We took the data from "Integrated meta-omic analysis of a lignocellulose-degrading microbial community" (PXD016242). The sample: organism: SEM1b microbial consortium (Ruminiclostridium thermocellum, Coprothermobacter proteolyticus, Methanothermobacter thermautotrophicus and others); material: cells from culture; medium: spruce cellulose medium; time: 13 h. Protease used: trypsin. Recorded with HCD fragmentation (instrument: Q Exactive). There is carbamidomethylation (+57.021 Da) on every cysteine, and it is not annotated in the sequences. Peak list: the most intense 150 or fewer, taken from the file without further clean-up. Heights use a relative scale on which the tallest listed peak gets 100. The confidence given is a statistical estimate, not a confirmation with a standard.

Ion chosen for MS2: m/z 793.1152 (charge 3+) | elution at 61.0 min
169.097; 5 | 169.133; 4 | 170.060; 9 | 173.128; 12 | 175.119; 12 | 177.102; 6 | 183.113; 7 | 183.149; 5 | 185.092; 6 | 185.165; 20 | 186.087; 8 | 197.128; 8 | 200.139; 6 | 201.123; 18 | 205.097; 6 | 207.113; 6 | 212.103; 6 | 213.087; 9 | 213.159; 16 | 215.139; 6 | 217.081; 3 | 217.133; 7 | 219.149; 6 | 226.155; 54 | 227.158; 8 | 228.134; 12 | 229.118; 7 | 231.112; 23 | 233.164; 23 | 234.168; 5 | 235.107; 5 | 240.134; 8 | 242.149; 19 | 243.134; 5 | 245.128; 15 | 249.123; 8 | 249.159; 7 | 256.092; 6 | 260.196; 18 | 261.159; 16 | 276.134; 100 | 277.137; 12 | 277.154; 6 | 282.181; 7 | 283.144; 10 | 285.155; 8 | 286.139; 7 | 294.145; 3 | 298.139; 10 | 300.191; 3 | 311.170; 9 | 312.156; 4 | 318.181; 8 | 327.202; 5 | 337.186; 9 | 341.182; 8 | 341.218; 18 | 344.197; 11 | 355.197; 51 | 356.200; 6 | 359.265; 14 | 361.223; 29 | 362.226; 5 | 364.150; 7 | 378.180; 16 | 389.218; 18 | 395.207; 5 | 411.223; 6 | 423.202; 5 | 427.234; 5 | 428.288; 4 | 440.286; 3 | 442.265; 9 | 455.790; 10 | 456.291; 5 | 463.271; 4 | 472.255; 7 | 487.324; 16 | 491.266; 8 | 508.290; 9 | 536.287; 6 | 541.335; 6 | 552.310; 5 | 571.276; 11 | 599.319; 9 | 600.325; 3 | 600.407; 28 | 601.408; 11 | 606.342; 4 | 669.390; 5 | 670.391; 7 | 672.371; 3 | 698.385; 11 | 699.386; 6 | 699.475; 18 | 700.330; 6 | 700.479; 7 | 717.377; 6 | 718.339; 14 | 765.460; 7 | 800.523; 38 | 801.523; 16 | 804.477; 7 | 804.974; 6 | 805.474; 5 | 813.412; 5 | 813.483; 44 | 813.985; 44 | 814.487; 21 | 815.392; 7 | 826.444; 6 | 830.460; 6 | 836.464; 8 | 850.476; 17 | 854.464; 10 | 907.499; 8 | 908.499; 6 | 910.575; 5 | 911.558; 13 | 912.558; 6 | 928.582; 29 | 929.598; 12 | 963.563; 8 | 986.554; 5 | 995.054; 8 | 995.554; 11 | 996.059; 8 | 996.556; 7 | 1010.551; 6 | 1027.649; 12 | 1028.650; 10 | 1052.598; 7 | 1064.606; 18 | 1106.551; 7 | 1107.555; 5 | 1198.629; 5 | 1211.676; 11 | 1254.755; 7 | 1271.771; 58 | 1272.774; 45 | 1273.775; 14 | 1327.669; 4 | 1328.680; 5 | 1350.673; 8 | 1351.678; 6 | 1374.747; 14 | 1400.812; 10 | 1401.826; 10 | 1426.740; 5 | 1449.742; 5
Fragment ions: y2 +LK at 260.196, y3 +V at 359.265, y4 +Q at 487.324, y5 +L at 600.407, y6 +V at 699.475, y7 +T at 800.523, y8 +Q at 928.582, y9 +V at 1027.649, y11 +PF at 1271.771, y12 +E at 1400.812, y14(2+) +PK at 813.483, y17(2+) +FTD at 995.054, b3 +AGF at 276.134, b4 +L at 389.218, b5 +F at 536.287, b10 at 1106.551, b12 +PF at 1350.673, b13 +V at 1449.742, y8-H2O at 910.575, y8-NH3 at 911.558, y8-H2O(2+) at 455.790, y11-NH3 at 1254.755, y14-H2O(2+) at 804.477, a4 at 361.223, a5 at 508.290, internal-GFL at 318.181, internal-PKE-H2O at 337.186, internal-DPK at 341.182, internal-VLQ at 341.218, internal-PFV at 344.197, internal-PKE at 355.197, internal-FTD at 364.150, internal-VLQV at 440.286, internal-QTVL at 442.265, internal-PFVQ at 472.255, internal-PKEPF at 599.319, internal-PFVQTV at 672.371, internal-PKEPFV at 698.385, b3 13C at 277.137, internal-PKE 13C at 356.200, a4 13C at 362.226, y8-H2O(2+) 13C at 456.291, internal-PKEPF 13C at 600.325, y5 13C at 601.408, internal-PKEPFV 13C at 699.386, y6 13C at 700.479, y7 13C at 801.523, y14-H2O(2+) 13C at 804.974, y14-H2O(2+) 13C2 at 805.474, y14(2+) 13C at 813.985, y14(2+) 13C2 at 814.487, y8-NH3 13C at 912.558, y17(2+) 13C at 995.554, y17(2+) 13C2 at 996.059, y17(2+) 13C3 at 996.556, y9 13C at 1028.650, b10 13C at 1107.555, y11 13C at 1272.774, y11 13C2 at 1273.775, b12 13C at 1351.678, y12 13C at 1401.826
Rank 1: AGFLFTDPKEPFVQTVLQVLK (prob. 90%)
Formula: C114H177N25O30
Calculated mass: 2376.3093 Da
Backbone bonds with an ion: 14 of 20
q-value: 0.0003
Source protein: Succinyl-diaminopimelate desuccinylase (COPRO5265_1515, B5Y693)
Location: 355-375
Protein's organism: Coprothermobacter proteolyticus
Order not fixed by the main ion series: A1-F3, T6-D7, P8-K9, P11-F12, L20-K21